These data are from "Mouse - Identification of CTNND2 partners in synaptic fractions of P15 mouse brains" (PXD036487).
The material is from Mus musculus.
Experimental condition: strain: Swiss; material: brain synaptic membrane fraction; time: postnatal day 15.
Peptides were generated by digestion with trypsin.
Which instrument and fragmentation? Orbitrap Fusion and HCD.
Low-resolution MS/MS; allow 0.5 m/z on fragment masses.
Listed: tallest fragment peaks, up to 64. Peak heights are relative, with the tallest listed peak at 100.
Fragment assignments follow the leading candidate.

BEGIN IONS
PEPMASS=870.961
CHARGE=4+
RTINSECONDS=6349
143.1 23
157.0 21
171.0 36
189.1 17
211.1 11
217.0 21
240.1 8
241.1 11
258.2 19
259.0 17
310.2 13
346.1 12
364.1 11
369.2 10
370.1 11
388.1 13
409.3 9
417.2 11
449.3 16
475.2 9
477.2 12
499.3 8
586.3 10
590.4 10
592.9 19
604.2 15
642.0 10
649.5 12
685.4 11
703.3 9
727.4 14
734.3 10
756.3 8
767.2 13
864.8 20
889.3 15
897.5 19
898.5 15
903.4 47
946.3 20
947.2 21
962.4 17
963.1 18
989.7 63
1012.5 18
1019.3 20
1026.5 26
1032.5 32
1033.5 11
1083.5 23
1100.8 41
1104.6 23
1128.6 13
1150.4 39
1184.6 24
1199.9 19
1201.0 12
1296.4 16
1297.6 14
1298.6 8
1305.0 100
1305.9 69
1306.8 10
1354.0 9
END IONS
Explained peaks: 477.2 = y4; 590.4 = y5; 727.4 = y6; 897.5 = y8; 449.3 = y8^2; 1012.5 = y9; 1184.6 = y11; 592.9 = y11^2; 649.5 = y12^2; 962.4 = y18^2; 1019.3 = y19^2; 1100.8 = y20^2; 734.3 = y20^3; 1150.4 = y21^2; 767.2 = y21^3; 1305.0 = y24^2; 903.4 = y25^3; 1032.5 = y28^3; 171.0 = b2; 258.2 = b3; 240.1 = b3-H2O; 369.2 = b4-H2O; 756.3 = b7-H2O; 143.1 = a2; 1083.5 = y10 or b10; 1199.9 = y22^2 or b22^2
Rank 1: VASEEEEVPLVVYLKENAALLTAN[+0.9840]GLHLSQSR
Confidence: 99%
Close rivals: n/a
Molecular formula: C153H250N40O52 | Monoisotopic mass: 3479.8148 Da | Bonds covered: 16 of 31 | Protein: Synaptopodin (Synpo, Q8CC35) | Order not fixed by the main ion series: V1-A2, P9-V11, K15-L20, T22-A23, G25-L26, S29-R32